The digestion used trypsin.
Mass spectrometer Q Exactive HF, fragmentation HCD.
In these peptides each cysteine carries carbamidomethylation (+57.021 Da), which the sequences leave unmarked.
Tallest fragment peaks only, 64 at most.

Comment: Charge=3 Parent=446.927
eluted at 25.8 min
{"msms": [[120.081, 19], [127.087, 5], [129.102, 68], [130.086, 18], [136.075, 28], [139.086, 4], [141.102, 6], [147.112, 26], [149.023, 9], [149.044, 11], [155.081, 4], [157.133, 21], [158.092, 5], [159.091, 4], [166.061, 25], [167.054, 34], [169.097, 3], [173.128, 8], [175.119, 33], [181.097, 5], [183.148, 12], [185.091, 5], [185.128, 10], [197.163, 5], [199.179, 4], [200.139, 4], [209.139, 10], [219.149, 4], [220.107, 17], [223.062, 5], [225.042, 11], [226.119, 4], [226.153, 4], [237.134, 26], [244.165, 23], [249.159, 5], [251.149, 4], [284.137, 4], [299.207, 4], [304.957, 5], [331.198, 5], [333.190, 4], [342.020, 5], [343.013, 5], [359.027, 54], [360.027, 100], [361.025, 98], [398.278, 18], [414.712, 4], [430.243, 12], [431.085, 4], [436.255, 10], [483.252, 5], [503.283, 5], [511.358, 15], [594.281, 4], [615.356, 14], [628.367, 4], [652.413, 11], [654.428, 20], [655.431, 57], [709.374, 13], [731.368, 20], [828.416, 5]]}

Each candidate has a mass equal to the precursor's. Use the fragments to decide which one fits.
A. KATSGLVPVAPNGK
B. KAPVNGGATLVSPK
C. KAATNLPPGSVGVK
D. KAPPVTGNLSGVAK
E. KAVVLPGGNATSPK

E, that is, KAVVLPGGNATSPK.

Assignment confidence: 99%
Peak annotations: 147.11 -> y1 +K, 244.17 -> y2 +P, 331.20 -> y3 +S, 503.28 -> y5 +AT, 731.37 -> y8 +GGN, 828.42 -> y9 +P, 414.71 -> y9 2+, 200.14 -> b2 +KA, 299.21 -> b3 +V, 398.28 -> b4 +V, 511.36 -> b5 +L, 129.10 -> y1-H2O, 130.09 -> y1-NH3, 226.15 -> y2-H2O, 141.10 -> b3-H2O 2+